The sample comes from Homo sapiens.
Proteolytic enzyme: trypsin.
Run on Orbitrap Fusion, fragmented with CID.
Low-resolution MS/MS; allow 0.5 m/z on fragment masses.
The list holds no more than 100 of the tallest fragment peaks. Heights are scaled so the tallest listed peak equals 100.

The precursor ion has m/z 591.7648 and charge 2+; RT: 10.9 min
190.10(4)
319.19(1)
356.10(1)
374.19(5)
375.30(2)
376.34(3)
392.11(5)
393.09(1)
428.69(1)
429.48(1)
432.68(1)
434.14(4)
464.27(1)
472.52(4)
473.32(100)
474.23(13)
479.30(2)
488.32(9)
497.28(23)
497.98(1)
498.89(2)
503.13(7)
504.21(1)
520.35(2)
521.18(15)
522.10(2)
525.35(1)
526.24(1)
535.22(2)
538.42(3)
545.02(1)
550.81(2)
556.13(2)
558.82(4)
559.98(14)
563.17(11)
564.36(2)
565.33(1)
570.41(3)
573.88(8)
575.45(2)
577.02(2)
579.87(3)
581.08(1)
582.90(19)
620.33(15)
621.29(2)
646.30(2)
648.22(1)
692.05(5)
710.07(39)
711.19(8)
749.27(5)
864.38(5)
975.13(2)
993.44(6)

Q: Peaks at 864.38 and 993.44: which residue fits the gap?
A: The gap amounts to 129.06; the matching residue is glutamate (E) at residue mass 129.04.

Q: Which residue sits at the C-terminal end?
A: K, that is, lysine.

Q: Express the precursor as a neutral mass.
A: 1181.515 Da, from (m/z − 1.00728) × 2.

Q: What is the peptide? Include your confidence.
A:
1) (+42.01)-M(+15.99)EDEM(+15.99)PK(+229.16) (prob. 0.99)

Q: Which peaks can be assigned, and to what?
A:
y1	376.34
y2	473.32
y3	620.33
y4	749.27
y5	864.38
y6	993.44
y6 2+	497.28
b1	190.10
b3	434.14
b4	563.17
b5	710.07
y6-H2O 2+	488.32
b5-H2O	692.05
prec-H2O 2+	582.90
y2 13C	474.23
b4 13C	564.36
y3 13C	621.29
b5 13C	711.19

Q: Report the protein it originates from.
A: Cytotoxic granule associated RNA binding protein TIA1 (TIA1, P31483), residues 1 to 7.

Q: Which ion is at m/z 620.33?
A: The ion y3 gives the peak at m/z 620.33; it corresponds to the last 3 residues (MPK), charge 1+.

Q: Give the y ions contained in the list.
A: y1, y2, y3, y4, y5 and y6.

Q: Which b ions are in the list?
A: b1, b3, b4 and b5.